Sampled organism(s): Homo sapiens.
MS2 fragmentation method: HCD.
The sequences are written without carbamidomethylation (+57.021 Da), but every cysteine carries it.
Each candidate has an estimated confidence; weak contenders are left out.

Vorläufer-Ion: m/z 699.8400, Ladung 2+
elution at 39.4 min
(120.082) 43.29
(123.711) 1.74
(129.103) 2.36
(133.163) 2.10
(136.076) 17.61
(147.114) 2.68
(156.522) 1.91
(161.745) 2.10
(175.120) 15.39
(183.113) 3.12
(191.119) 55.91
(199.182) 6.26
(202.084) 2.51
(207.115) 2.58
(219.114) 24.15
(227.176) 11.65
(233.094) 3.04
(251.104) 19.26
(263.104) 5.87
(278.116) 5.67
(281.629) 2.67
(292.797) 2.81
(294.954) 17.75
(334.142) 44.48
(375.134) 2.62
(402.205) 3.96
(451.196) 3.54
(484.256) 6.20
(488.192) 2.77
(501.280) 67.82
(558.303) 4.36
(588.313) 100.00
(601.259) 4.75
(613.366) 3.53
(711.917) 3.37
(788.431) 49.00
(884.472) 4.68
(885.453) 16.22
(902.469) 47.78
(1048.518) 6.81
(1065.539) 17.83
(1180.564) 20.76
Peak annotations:
175.120 → y1 +R
501.280 → y4 +PTQ
588.313 → y5 +S
788.431 → y7 +SL
902.469 → y8 +N
1065.539 → y9 +Y
1180.564 → y10 +D
219.114 → b2 +AF
334.142 → b3 +D
484.256 → y4-NH3
885.453 → y8-NH3
1048.518 → y9-NH3
191.119 → a2
202.084 → int(NS)
263.104 → int(FD)
278.116 → int(YN)
120.082 → immonium F
136.076 → immonium Y
Suggested sequence: AFDYNSLSPTQR 99%
Mods: none
Calculated monoisotopic mass: 1397.6575 Da
Mass error: +5.6 ppm
Source protein: Smoothelin-like protein 2 (SMTNL2, Q2TAL5)
Precursor neutral mass: 1397.665 Da
Order not shown by the fragments: A1-F2, S6-L7, P9-Q11